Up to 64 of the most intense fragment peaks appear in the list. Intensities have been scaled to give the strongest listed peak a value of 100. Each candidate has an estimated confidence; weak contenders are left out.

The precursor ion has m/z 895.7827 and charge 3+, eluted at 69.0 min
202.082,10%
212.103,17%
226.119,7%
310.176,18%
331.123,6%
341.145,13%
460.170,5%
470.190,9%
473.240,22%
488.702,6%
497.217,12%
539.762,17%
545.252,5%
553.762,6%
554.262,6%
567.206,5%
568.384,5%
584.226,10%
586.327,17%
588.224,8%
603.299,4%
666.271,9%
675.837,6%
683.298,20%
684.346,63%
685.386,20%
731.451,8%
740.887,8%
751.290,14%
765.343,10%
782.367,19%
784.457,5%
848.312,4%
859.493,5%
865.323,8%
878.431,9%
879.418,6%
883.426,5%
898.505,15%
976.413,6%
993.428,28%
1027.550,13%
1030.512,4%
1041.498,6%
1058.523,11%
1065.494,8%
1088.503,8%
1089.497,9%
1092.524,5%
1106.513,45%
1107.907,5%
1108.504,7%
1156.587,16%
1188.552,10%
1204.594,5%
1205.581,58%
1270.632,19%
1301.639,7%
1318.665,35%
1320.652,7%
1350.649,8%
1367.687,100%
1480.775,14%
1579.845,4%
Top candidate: NSEEQYNKIVIPNEENVVIYYK [almost certain, 99%]
PTMs: none | Formula: C121H185N29O40 | Calculated monoisotopic mass: 2684.3334 Da | Error: -2.6 ppm | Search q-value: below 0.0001
Peaks accounted for: 1367.69 = y(11); 684.35 = y(11) 2+; 1205.58 = b(10); 1106.51 = b(9); 1318.67 = b(11); 993.43 = b(8); 473.24 = y(3); 685.39 = y(5); 683.30 = internal PNEENV; 1270.63 = y(10); 310.18 = y(2); 212.10 = internal PN; 586.33 = y(4); 1156.59 = y(9); 898.51 = y(7); 1480.78 = y(12); 751.29 = b(6); 341.15 = internal PNE; 1027.55 = y(8); 497.22 = b(8) 2+; 1188.55 = b(10)-NH3; 202.08 = b(2); 470.19 = internal PNEE; 1089.50 = b(9)-NH3; 865.32 = b(7); 1088.50 = b(9)-H2O; 588.22 = b(5); 1350.65 = y(11)-NH3; 740.89 = y(12) 2+; 1301.64 = b(11)-NH3; 1041.50 = b(18)-H2O 2+; 554.26 = b(9) 2+ iso1; 675.84 = y(11)-NH3 2+; 488.70 = b(8)-NH3 2+; 331.12 = b(3); 553.76 = b(9) 2+; 976.41 = b(8)-NH3; 460.17 = b(4); 545.25 = b(9)-NH3 2+; 784.46 = y(6); 603.30 = b(10) 2+; 848.31 = b(7)-NH3; 1579.85 = y(13)

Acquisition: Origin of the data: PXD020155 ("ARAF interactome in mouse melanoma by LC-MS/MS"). This sample is of Mus musculus origin. Sample details: strain: NRAS-mutated mouse melanoma cells; material: cultured melanoma cells; medium: HAM F-12 with 10% fetal bovine serum; extract: anti-ARAF immunoprecipitation, on-bead tryptic digest. The peptides result from digestion with trypsin. Recorded with HCD fragmentation (instrument: Q Exactive HF-X).